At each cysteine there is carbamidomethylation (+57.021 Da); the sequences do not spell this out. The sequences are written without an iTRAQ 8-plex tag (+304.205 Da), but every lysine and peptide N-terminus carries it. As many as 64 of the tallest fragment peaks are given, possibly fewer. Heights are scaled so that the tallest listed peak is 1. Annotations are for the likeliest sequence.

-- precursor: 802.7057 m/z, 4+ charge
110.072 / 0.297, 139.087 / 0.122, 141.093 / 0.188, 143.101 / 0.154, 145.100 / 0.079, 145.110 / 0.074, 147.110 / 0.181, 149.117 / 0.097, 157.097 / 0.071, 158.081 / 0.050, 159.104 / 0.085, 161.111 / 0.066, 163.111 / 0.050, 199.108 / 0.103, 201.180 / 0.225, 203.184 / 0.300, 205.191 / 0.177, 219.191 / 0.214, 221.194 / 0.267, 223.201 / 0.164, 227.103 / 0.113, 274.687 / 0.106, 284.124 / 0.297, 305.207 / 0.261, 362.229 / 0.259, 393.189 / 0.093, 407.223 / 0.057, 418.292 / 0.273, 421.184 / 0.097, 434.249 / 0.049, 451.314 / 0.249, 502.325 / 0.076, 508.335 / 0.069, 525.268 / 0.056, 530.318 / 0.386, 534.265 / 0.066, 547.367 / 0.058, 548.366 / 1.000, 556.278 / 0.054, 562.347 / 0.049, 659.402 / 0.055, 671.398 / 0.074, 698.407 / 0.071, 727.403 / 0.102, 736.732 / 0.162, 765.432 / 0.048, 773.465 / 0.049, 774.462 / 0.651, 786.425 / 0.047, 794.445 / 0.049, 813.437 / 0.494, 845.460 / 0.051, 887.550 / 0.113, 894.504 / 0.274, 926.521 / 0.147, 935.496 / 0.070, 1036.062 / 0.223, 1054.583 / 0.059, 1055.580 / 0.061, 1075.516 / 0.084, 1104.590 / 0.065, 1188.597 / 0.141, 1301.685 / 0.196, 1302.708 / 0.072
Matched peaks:
y1+ 451.31
y2+ 548.37
y2++ 274.69
y4+ 774.46
y5+ 887.55
b1+ 362.23
b3+ 530.32
b5+ 698.41
b6+ 813.44
b7+ 926.52
b8+ 1054.58
b12++ 894.50
b15++ 1036.06
b16++ 1104.59
b16+++ 736.73
y3-H2O+ 659.40
a3+ 502.33
internal PE-CO 199.11
internal PE 227.10
internal PAD 284.12
internal PADH 421.18
internal PADHI 534.27
internal EK 562.35
imm. H 110.07
b8+ 13C 1055.58
ID: GPAPADIQATEKPADHIIPEPK - 0.99
Elemental formula: C123[13C]21H235N36[15N]3O42
Precursor error: -4.1 ppm
Matched intensity: 55%
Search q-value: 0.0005
Precursor neutral mass: 3206.794 Da

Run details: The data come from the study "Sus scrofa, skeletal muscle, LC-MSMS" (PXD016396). Sample origin: Sus scrofa domesticus. Proteins were subjected to digestion with trypsin. Which instrument and fragmentation? Orbitrap Fusion and HCD.